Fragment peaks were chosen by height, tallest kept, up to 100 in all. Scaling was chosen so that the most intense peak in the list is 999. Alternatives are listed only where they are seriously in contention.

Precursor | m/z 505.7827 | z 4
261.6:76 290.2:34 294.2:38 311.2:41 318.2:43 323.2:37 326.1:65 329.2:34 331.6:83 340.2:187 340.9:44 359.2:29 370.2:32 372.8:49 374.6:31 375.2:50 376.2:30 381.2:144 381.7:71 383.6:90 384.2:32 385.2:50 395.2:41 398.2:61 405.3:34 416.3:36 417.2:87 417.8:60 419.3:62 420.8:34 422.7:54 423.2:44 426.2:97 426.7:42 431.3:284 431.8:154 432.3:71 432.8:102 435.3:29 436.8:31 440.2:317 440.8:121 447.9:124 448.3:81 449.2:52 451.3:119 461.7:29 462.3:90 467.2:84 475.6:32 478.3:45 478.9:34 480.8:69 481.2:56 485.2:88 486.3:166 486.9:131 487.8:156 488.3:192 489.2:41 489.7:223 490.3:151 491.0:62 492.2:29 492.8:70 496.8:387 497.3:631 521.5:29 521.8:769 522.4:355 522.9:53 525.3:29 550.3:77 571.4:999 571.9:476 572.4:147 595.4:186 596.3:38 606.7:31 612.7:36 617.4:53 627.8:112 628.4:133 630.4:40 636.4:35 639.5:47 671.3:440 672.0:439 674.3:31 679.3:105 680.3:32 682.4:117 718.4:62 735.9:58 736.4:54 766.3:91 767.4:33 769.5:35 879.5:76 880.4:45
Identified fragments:
ion	m/z
b3	323.2
b6++	340.2
b7++	383.6
b8++	440.2
b4	451.3
y8++	486.3
b9++	489.7
y9++	521.8
b5	550.3
y10++	571.4
y11++	627.8
y12++	671.3
b6	679.3
b6 isotope	680.3
b7	766.3
b7 isotope	767.4
b8	879.5
b8 isotope	880.4
Best match: NAHQVESLVANLISVNRR, confident
Mods: none
Elemental formula: C85H146N30O27
Theoretical neutral mass: 2019.0974 Da
Protein: NADPH-dependent F420 reductase (KY5_2261c, A0A291Q6D1)
Residues: 213-230
Precursor neutral mass: 2019.102 Da

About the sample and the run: In terms of species, the sample is from Streptomyces formicae. The sample: material: whole-cell biomass; medium: SFM agar; time: 5 days growth. The sample was digested using trypsin. Setup: Orbitrap Eclipse, CID. Low-resolution MS/MS; allow 0.5 m/z on fragment masses.